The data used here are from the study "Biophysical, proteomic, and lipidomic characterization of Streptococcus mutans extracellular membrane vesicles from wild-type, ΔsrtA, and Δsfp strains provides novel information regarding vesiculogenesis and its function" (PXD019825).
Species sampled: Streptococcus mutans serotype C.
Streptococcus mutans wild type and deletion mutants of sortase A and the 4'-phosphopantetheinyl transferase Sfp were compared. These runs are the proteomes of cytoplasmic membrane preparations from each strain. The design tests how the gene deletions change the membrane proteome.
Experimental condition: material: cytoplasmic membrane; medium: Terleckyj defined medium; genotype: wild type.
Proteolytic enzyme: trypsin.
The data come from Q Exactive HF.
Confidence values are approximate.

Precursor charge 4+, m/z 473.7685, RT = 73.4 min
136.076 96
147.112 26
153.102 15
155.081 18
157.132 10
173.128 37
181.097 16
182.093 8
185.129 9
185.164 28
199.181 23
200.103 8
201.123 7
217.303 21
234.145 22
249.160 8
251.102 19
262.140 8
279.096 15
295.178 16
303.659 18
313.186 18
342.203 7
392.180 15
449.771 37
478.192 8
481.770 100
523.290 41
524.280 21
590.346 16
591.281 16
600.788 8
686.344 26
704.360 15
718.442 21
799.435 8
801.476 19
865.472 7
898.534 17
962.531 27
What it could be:
  QALIDYLIPM[+15.9949]KDKLSK: 99%
Modifications: oxidation on M10; Chemical formula: C86H146N20O25S; Backbone bonds with an ion: 9 of 15; Species: Streptococcus mutans; Stretches of unproven order: Q1-A2, I4-Y6, D12-L14
Assignments: [(147.112, "y1+"), (234.145, "y2+"), (590.346, "y5+"), (718.442, "y6+"), (865.472, "y7+"), (962.531, "y8+"), (481.770, "y8++"), (200.103, "b2+"), (313.186, "b3+"), (704.360, "b6+"), (801.476, "y7-CH4SO+"), (898.534, "y8-CH4SO+"), (449.771, "y8-CH4SO++"), (182.093, "b2-H2O+"), (295.178, "b3-H2O+"), (523.290, "b5-H2O+"), (686.344, "b6-H2O+"), (799.435, "b7-H2O+"), (157.132, "internal-AL-CO"), (173.128, "internal-LS-CO"), (185.129, "internal-AL"), (201.123, "internal-LS"), (251.102, "internal-DY-CO"), (279.096, "internal-DY"), (342.203, "internal-LID"), (392.180, "internal-IDY"), (136.076, "imm. Y")]